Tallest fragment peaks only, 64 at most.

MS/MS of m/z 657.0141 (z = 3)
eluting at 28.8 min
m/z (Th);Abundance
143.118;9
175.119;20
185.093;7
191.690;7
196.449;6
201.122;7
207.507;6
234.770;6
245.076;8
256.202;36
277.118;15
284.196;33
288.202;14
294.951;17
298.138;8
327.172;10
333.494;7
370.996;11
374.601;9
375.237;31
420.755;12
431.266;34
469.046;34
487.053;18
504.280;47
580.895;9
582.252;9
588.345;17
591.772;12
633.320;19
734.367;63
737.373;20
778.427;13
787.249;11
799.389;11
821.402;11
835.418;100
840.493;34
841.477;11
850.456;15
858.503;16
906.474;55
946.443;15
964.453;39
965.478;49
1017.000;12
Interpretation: [+42.0106]-KLFIGGLSFETTEESLR 0.99
Mods: acetylation on the N-terminus
Formula: C89H141N21O29
Precursor mass error: +0.0 ppm
Intensity explained: 58%
Bond coverage: 11 of 16
Protein: Heterogeneous nuclear ribonucleoproteins A2/B1 (HNRNPA2B1, P22626)
Measured neutral mass: 1968.020 Da
Peak identities:
175.119 y(1) +R
288.202 y(2) +L
375.237 y(3) +S
504.280 y(4) +E
633.320 y(5) +E
734.367 y(6) +T
835.418 y(7) +T
964.453 y(8) +E
284.196 b(2) +[+42.0106]-KL
431.266 b(3) +F
858.503 b(8)
946.443 y(8)-H2O
840.493 b(8)-H2O
841.477 b(8)-NH3
420.755 b(8)-H2O^2
143.118 a(1)
256.202 a(2)
201.122 internal LS
277.118 internal FE

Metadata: The sample was prepared from Homo sapiens. Protein digestion was performed with trypsin. The data were collected using HCD fragmentation.